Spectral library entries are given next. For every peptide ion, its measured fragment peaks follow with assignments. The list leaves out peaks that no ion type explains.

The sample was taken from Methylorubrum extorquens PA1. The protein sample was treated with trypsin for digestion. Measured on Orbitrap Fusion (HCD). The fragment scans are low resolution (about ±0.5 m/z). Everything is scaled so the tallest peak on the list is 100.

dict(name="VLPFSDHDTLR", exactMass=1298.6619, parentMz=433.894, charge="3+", peaks=[(120.23, 16, "imm(F)"), (158.14, 17, "y1-NH3+"), (175.16, 18, "y1+"), (185.11, 82, "a2+"), (213.19, 23, "b2+"), (321.17, 38, "y5++"), (363.20, 67, "y9+++"), (389.23, 30, "y3+"), (422.44, 34, "y7++"), (495.92, 100, "y8++"), (504.22, 29, "y4+"), (544.32, 69, "b5+ or y9++"), (641.34, 30, "y5+"), (756.45, 22, "y6+"), (843.44, 68, "y7+"), (844.46, 40, "y7+ 13C"), (990.56, 18, "y8+")])
Certainty: 99%

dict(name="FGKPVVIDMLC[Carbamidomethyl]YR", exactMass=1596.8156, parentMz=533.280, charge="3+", peaks=[(120.13, 19, "imm(F)"), (157.17, 12, "y1-H2O+"), (175.10, 12, "y1+"), (187.20, 25, "b2-H2O+"), (314.94, 13, "b6++"), (338.23, 16, "y2+"), (428.87, 19, "b8++"), (498.22, 91, "y3+"), (499.11, 16, "y3+ 13C"), (529.31, 30, "b5+"), (611.42, 100, "y4+"), (612.42, 17, "y4+ 13C"), (628.46, 88, "b6+"), (629.47, 21, "b6+ 13C"), (742.41, 85, "y5+"), (743.34, 15, "y5+ 13C"), (856.51, 42, "b8+"), (857.46, 100, "y6+"), (858.38, 24, "y6+ 13C")])
Certainty: 99%

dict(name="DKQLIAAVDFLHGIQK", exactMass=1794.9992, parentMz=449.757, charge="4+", peaks=[(120.15, 100, "imm(F)"), (129.14, 44, "y1-H2O+"), (147.10, 19, "y1+"), (258.13, 24, "y2-NH3+"), (348.22, 18, "y6++"), (372.13, 23, "b3+"), (445.27, 26, "y4+"), (479.53, 30, "y8++"), (485.27, 98, "b4+"), (486.41, 19, "b4+ 13C"), (528.96, 52, "y9++"), (564.47, 34, "y10++"), (582.35, 44, "y5+"), (598.37, 19, "b5+"), (695.42, 20, "y6+"), (957.68, 30, "y8+")])
Certainty: 99%